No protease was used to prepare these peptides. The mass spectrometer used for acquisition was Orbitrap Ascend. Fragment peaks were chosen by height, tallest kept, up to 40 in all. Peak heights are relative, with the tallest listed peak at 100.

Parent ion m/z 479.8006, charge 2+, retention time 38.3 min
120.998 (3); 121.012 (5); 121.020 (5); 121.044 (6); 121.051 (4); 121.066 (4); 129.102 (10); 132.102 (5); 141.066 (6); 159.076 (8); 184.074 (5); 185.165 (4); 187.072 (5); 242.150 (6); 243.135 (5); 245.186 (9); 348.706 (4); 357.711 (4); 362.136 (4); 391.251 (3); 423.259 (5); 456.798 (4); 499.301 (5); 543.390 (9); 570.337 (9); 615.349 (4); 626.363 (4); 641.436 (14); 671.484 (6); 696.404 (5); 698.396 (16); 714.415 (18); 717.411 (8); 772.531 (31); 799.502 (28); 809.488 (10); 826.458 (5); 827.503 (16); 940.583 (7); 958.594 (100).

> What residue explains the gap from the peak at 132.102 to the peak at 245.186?
gap=113.084; residue=leucine or isoleucine (L/I); residue mass=113.084

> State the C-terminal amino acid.
L/I, leucine or isoleucine.

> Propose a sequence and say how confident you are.
GETKAKVLL (99%)

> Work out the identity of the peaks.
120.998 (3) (?); 121.012 (5) (?); 121.020 (5) (?); 121.044 (6) (?); 121.051 (4) (?); 121.066 (4) (?); 129.102 (10) (?); 132.102 (5) (y1); 141.066 (6) (?); 159.076 (8) (a2); 184.074 (5) (?); 185.165 (4) (?); 187.072 (5) (b2); 242.150 (6) (?); 243.135 (5) (?); 245.186 (9) (y2); 348.706 (4) (b7-18^2); 357.711 (4) (b7^2); 362.136 (4) (?); 391.251 (3) (?); 423.259 (5) (?); 456.798 (4) (?); 499.301 (5) (?); 543.390 (9) (y5); 570.337 (9) (?); 615.349 (4) (b6); 626.363 (4) (?); 641.436 (14) (?); 671.484 (6) (y6); 696.404 (5) (b7-18); 698.396 (16) (?); 714.415 (18) (b7); 717.411 (8) (?); 772.531 (31) (y7); 799.502 (28) (a8); 809.488 (10) (b8-18); 826.458 (5) (?); 827.503 (16) (b8); 940.583 (7) (?); 958.594 (100) (parent).

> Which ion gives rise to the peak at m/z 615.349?
The ion at m/z 615.349 is b6, corresponding to the first 6 residues (GETKAK), charge 1+.